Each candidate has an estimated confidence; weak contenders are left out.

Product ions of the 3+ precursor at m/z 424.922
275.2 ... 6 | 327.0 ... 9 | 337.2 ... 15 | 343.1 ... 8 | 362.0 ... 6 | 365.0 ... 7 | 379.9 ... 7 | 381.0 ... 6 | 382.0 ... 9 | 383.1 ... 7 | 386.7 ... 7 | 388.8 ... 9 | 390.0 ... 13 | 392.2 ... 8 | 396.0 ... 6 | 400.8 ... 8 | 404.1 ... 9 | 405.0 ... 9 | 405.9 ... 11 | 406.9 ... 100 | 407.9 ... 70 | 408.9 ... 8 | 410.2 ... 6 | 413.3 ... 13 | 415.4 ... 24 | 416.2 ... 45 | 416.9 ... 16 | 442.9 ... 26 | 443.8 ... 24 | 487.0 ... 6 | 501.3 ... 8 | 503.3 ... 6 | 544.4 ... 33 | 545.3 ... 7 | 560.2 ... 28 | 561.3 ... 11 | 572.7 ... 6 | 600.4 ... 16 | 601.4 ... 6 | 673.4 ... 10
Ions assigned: 544.4 = y10(2+); 560.2 = y5; 600.4 = b6; 337.2 = y6(2+); 561.3 = y5 iso1; 673.4 = y6; 404.1 = y3; 501.3 = b5; 386.7 = y7(2+); 601.4 = b6 iso1; 275.2 = y2; 487.0 = y9(2+); 503.3 = y4
Peptide: GKDTVVLGVEKK, probability 99%
Theoretical neutral mass: 1271.7449 Da | Protein: Proteasome subunit alpha type (CHLRE_01g030850v5, A8HQI6) | Residues: 39-50 | Species: Chlamydomonas reinhardtii | Observed mass: 1271.744 Da

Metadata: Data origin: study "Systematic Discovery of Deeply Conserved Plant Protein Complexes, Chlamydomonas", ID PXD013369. Organism(s): Chlamydomonas reinhardtii. Recorded for this sample: run type: fraction series; material: whole cells; fraction: 50. Cleaved with trypsin. The fragmentation method was CID. Fragment masses are of low resolution, good to about 0.5 m/z.